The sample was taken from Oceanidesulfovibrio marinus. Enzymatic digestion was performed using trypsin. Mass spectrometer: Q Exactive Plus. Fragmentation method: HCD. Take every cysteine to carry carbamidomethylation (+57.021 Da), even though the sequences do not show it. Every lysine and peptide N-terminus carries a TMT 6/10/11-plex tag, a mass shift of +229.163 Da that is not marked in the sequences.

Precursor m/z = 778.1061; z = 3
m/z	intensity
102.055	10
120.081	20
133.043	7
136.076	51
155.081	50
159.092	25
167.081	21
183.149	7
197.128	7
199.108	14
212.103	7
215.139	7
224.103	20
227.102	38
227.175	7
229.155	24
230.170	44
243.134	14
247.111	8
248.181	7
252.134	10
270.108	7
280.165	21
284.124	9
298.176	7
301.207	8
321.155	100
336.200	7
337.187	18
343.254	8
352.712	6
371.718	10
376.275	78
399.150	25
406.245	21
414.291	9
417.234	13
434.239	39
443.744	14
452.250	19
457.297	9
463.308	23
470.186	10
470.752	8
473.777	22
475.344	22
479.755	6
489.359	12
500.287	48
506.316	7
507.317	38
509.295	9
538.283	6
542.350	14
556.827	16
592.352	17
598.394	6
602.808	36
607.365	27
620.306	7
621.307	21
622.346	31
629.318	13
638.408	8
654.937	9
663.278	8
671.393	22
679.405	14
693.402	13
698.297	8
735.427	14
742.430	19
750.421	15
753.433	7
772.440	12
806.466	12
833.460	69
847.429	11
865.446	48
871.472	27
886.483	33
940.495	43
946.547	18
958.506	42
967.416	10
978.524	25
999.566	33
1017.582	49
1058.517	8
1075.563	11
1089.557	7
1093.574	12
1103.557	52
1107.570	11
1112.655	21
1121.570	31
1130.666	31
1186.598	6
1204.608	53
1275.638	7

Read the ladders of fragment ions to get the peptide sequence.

Given a precursor m/z of 778.1061 and a charge of 3+, the neutral mass equals 2331.296 Da.

y series, read from the C-terminus, beginning at water plus a proton (19.018):
y1 376.275: +357.257 = K(+229.16)
y2 463.308: +87.033 = S
y3 592.352: +129.044 = E
y4 693.402: +101.050 = T
y5 750.421: +57.019 = G
y6 865.446: +115.025 = D
y7 978.524: +113.078 = L/I
y8 1107.570: +129.046 = E
Going from the last y ion to the whole peptide (MH+): 1224.73 = a gap, not read here

b ladder from the N-terminus, baseline proton = 1.007:
b2 457.297: +456.290 = perhaps A + R, or L/I + N, or Q + V, after taking off the terminal +229.16 (order unknown)
b? 772.440: +315.143 = a gap, not read here
b? 886.483: +114.043 = N
b? 999.566: +113.083 = L/I
b? 1112.655: +113.089 = L/I

Across the two ladders, b 1112.655 to the complement of y 1107.570: 113.09 = L/I

Reading, N- to C-terminus: (456.290 Da)(315.143 Da)NLLLELDGTESK (unresolved stretches are given as masses). L = Leu or Ile.

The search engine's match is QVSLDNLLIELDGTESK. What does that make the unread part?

Gap 456.290 -> [+229.1629]-QV (456.290)
Gap 315.143 -> SLD (315.143)
The peptide's calculated mass is 2331.294 Da.

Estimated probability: 0.99
Fragment matches:
mz,ion
102.055,immonium E
230.170,whole tag
376.275,y1
457.297,b2
463.308,y2
592.352,y3
693.402,y4
750.421,y5
772.440,b5
847.429,y6-H2O
865.446,y6
886.483,b6
978.524,y7
999.566,b7
1089.557,y8-H2O
1107.570,y8
1112.655,b8